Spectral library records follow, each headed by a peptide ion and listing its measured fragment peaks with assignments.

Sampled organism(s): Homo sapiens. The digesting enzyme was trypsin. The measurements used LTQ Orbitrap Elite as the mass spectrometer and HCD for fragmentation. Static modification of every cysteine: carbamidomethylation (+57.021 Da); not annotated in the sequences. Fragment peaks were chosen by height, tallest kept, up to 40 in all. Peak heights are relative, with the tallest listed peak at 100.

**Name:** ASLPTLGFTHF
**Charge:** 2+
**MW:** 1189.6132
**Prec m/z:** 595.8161
| mz | RA | Ion |
| --- | --- | --- |
| 110.072 | 31 | H immonium |
| 120.081 | 33 | F immonium |
| 129.103 | 18 |  |
| 136.076 | 51 |  |
| 141.066 | 11 | b2-H2O |
| 159.077 | 22 | b2 |
| 171.113 | 38 | LG internal |
| 175.120 | 21 |  |
| 181.098 | 24 | PT-H2O internal |
| 183.150 | 9 |  |
| 199.108 | 47 | PT internal |
| 199.181 | 20 |  |
| 215.139 | 10 | TL internal |
| 235.144 | 12 |  |
| 239.115 | 15 | TH internal |
| 254.150 | 50 | b3-H2O |
| 294.181 | 16 |  |
| 303.145 | 66 | y2 |
| 360.200 | 22 |  |
| 377.699 | 10 |  |
| 404.193 | 31 | y3 |
| 409.231 | 11 |  |
| 443.203 | 11 | GFTH internal |
| 460.238 | 66 | y8²⁺ |
| 475.227 | 17 |  |
| 551.259 | 11 | y4 |
| 556.289 | 9 |  |
| 599.321 | 13 |  |
| 603.281 | 10 |  |
| 604.272 | 24 |  |
| 608.284 | 60 | y5 |
| 617.328 | 9 | PTLGFT internal |
| 717.355 | 17 |  |
| 721.368 | 60 | y6 |
| 726.394 | 9 |  |
| 754.391 | 18 |  |
| 822.417 | 53 | y7 |
| 832.402 | 14 |  |
| 901.461 | 17 | y8-H2O |
| 919.470 | 100 | y8 |
Estimated confidence: 99%

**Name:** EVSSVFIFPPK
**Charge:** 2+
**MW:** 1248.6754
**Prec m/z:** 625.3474
| mz | RA | Ion |
| --- | --- | --- |
| 120.081 | 5 | F immonium |
| 129.066 | 4 |  |
| 141.103 | 3 |  |
| 147.077 | 3 | SS-CO internal |
| 147.113 | 5 | y1 |
| 156.102 | 5 |  |
| 157.061 | 3 | SS-H2O internal |
| 159.113 | 4 | VS-CO internal |
| 175.072 | 2 | SS internal |
| 183.113 | 27 |  |
| 187.108 | 3 | VS internal |
| 201.124 | 62 | a2 |
| 211.108 | 12 | b2-H2O |
| 217.134 | 3 | FP-CO internal |
| 226.155 | 3 | y2-H2O |
| 229.118 | 10 | b2 |
| 233.165 | 3 | FI-CO internal |
| 244.166 | 19 | y2 |
| 245.129 | 5 | FP internal |
| 256.130 | 5 | VSS-H2O internal |
| 261.161 | 4 | FI internal |
| 274.140 | 3 | VSS internal |
| 298.139 | 9 | b3-H2O |
| 323.208 | 4 | y3-H2O |
| 341.219 | 100 | y3 |
| 349.152 | 12 |  |
| 367.161 | 12 |  |
| 385.172 | 8 | b4-H2O |
| 421.209 | 4 | SSVF internal |
| 438.236 | 4 |  |
| 466.230 | 9 |  |
| 484.241 | 6 | b5-H2O |
| 488.288 | 22 | y4 |
| 534.294 | 3 |  |
| 601.374 | 6 | y5 |
| 631.308 | 4 | b6-H2O |
| 748.440 | 26 | y6 |
| 847.514 | 6 | y7 |
| 934.535 | 5 | y8 |
| 1021.573 | 21 | y9 |
Estimated confidence: 99%